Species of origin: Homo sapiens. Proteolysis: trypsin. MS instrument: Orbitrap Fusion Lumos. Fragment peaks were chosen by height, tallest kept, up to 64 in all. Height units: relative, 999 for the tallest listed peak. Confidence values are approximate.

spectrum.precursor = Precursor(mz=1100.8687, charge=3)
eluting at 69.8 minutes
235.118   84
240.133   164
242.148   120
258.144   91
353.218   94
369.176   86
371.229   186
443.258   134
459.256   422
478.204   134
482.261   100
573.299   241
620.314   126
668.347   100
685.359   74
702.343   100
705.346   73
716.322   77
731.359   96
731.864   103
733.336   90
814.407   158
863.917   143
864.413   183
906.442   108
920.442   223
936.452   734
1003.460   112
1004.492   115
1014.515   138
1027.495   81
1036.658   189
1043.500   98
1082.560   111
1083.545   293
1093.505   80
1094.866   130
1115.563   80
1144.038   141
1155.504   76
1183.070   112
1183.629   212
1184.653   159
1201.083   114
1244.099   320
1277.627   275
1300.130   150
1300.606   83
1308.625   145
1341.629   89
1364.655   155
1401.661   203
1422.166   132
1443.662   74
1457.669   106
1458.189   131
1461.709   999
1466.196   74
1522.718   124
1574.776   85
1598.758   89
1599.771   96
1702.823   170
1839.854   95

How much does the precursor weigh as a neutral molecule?
The calculation (m/z − 1.00728) × 3 returns 3299.584 Da.

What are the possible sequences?
KEIQWESLTTSAAEGAHPSPLMPHENPASGK
Estimated probability: 0.99

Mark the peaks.
235.118 = int. HP, 240.133 = b2-H2O, 242.148 = int. IQ, 258.144 = b2, 353.218 = b3-H2O, 371.229 = b3, 459.256 = y5, 478.204 = int. PHEN, 482.261 = b4-NH3, 573.299 = y6, 668.347 = b5-NH3, 685.359 = b5, 702.343 = y7, 731.359 = y14++, 731.864 = y14++ isotope, 814.407 = b6, 863.917 = y17++, 864.413 = y17++ isotope, 920.442 = b17++, 936.452 = y9, 1014.515 = b8, 1093.505 = y22++, 1094.866 = precursor-H2O+++, 1115.563 = b9, 1144.038 = y23++, 1183.070 = b22++, 1244.099 = y25++, 1277.627 = y12, 1300.130 = b24++, 1308.625 = y26++, 1364.655 = y13, 1401.661 = y27++, 1461.709 = y14, 1574.776 = b14, 1598.758 = y15, 1599.771 = y15 isotope, 1702.823 = b16, 1839.854 = b17

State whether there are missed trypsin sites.
Yes, 1: after K1.

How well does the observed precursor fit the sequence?
The error is -1.2 ppm relative to the theoretical m/z of 1100.8700.